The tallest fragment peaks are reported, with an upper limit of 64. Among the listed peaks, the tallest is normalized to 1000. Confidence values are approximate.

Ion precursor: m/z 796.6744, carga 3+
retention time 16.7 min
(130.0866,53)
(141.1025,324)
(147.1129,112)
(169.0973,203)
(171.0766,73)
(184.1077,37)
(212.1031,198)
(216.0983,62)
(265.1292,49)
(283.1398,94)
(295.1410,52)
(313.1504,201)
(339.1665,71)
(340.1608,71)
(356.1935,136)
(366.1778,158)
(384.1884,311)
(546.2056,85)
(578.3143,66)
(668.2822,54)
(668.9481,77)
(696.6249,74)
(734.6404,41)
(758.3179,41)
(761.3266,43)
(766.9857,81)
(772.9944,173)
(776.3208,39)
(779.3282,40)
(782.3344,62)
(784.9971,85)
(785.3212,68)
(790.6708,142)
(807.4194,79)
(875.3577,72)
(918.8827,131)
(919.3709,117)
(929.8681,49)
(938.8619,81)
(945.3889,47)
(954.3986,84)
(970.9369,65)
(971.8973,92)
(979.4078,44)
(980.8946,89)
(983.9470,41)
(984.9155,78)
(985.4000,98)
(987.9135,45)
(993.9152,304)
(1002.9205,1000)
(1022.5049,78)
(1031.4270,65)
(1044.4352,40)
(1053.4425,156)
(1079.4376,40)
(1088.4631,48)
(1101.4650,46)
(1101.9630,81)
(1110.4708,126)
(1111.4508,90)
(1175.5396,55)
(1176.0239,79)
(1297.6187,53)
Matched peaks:
- 1002.9205: y21²⁺
- 141.1025: a2
- 384.1884: b4
- 993.9152: y21-H2O²⁺
- 169.0973: b2
- 313.1504: int. PNT
- 212.1031: int. PN
- 772.9944: y24³⁺
- 366.1778: b4-H2O
- 1053.4425: y22²⁺
- 790.6708: precursor-H2O³⁺
- 356.1935: a4
- 918.8827: y19²⁺
- 1110.4708: y23²⁺
- 147.1129: y1
- 283.1398: b3
- 954.3986: y20²⁺
- 1101.9630: y23-NH3²⁺
- 807.4194: y8
- 1022.5049: y10
- 875.3577: y18²⁺
- 578.3143: y6
- 216.0983: int. NT
- 1297.6187: y13
- 130.0866: y1-NH3
- 295.1410: int. PNT-H2O
- 265.1292: b3-H2O
- 945.3889: y20-H2O²⁺
- 1101.4650: y23-H2O²⁺
- 1044.4352: y22-H2O²⁺
- 184.1077: int. PN-CO
ID: APNTPASGANGDGSMSQTQSGSTVK with a potassium ion in place of a proton (+37.956 Da) (unlocalised) (0.40)

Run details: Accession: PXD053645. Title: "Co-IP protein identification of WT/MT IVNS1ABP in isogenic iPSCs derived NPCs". Sample origin: Homo sapiens. Recorded for this sample: material: iPSC-derived neural progenitor cells; extract: IVNS1ABP antibody co-immunoprecipitation. Peptides were produced with trypsin as the protease. Fragmentation by HCD; spectra measured on LTQ Orbitrap Elite.